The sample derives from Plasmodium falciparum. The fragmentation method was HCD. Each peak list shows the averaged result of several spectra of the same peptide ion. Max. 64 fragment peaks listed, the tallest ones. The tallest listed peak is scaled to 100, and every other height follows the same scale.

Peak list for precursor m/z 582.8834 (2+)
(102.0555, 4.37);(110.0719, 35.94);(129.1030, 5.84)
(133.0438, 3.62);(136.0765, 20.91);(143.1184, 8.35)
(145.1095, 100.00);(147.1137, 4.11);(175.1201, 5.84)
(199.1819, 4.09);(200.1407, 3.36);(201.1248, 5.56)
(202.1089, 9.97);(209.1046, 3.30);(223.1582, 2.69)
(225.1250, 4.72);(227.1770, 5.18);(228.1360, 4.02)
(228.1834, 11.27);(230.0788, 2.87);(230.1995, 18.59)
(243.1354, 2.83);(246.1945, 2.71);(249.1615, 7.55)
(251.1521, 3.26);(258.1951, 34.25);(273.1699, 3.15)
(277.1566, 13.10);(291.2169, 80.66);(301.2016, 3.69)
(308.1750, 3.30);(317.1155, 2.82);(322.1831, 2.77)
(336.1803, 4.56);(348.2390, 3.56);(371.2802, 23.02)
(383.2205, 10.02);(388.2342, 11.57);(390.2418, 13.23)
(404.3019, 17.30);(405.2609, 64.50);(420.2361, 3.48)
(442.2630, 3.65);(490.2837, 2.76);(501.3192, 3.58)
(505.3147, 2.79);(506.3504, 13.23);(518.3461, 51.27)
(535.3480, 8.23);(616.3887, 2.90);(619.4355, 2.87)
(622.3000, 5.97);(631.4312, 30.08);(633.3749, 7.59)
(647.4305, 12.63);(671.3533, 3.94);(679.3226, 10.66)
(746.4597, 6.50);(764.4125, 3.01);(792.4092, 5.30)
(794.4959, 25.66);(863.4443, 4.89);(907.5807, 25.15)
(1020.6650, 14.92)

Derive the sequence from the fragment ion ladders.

Precursor m/z 582.8834, charge 2+, neutral mass 1163.752 Da.

For the y series, read from the C-terminus and start from water plus a proton (19.018):
y1 291.2169: +272.1991 = K(+144.10)
y2 405.2609: +114.0440 = N
y3 518.3461: +113.0852 = L/I
y4 631.4312: +113.0851 = L/I
y5 794.4959: +163.0647 = Y
y6 907.5807: +113.0848 = L/I
Between the last y ion and the whole peptide (MH+): 257.18 = L/I with the terminal +144.10

Reading the b ions from the N-terminus, with a proton (1.007) as the start:
b1 258.1951: +257.1878 = L/I with the terminal +144.10
b2 371.2802: +113.0851 = L/I
b4 647.4305: +276.1503 = maybe L/I + Y; order not shown
From the end of the b ladder to the whole peptide (MH+, less water): 499.32 = a gap (residues unknown)

So the match is (itraq4)-ILYLINK(itraq4), and its mass works out to 1163.752 Da. Telling L from I takes more than these masses.

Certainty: very strong, 98%
Assigned peaks:
imm. Y	136.08
cleaved tag	145.11
internal-LI-CO	199.18
internal-IN-CO	200.14
internal-LI	227.18
internal-IN	228.14
a1	230.20
internal-LY-CO	249.16
b1	258.20
internal-LY	277.16
y1	291.22
b2	371.28
y2-NH3	388.23
internal-LYL	390.24
y2	405.26
y3-NH3	501.32
a3	506.35
y3	518.35
a4	619.44
y4	631.43
b4	647.43
y5	794.50
y6	907.58